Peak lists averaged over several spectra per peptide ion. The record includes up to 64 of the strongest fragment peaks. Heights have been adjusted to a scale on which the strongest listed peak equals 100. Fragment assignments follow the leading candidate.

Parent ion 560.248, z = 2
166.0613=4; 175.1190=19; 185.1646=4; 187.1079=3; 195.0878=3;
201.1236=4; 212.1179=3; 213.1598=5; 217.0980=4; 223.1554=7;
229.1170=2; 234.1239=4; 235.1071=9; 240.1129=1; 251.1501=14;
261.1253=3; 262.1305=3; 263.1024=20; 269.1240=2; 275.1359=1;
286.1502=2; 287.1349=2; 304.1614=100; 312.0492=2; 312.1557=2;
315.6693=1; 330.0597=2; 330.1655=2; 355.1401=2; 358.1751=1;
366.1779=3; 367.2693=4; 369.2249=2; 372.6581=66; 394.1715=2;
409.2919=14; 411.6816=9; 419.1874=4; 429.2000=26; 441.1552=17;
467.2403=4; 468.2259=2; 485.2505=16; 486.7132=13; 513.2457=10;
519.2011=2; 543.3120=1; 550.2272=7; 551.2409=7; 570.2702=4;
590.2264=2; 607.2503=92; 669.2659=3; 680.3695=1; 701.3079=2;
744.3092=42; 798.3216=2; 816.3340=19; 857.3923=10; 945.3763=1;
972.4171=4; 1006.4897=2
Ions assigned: 304.1614 -> y(2), 607.2503 -> y(5), 372.6581 -> y(6)^2, 744.3092 -> y(6), 429.2000 -> y(7)^2, 263.1024 -> b(2), 175.1190 -> y(1), 816.3340 -> b(7), 441.1552 -> int HGMD, 485.2505 -> a(4), 251.1501 -> int LH, 486.7132 -> y(8)^2, 513.2457 -> b(4), 857.3923 -> y(7), 235.1071 -> a(2), 550.2272 -> y(4), 551.2409 -> prec-H2O^2, 223.1554 -> int LH-CO, 972.4171 -> y(8), 570.2702 -> b(5), 201.1236 -> int DL-CO, 419.1874 -> y(3), 195.0878 -> int HG, 366.1779 -> int DLH, 287.1349 -> y(2)-NH3, 590.2264 -> y(5)-NH3, 798.3216 -> b(7)-H2O, 701.3079 -> b(6), 229.1170 -> int DL, 286.1502 -> y(2)-H2O, 358.1751 -> b(3)-H2O, 945.3763 -> b(8)
Sequence: FDLHGMDER (0.99)
Elemental formula: C47H70N14O16S; Calculated mass: 1118.4815 Da; Intensity explained: 85%; Backbone bonds with an ion: 8 of 8; Source protein: NADH-quinone oxidoreductase subunit C/D (nuoC, P33599); Residues: 71-79; Protein's organism: Escherichia coli

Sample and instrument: The sample originates from Escherichia coli. These are HCD spectra.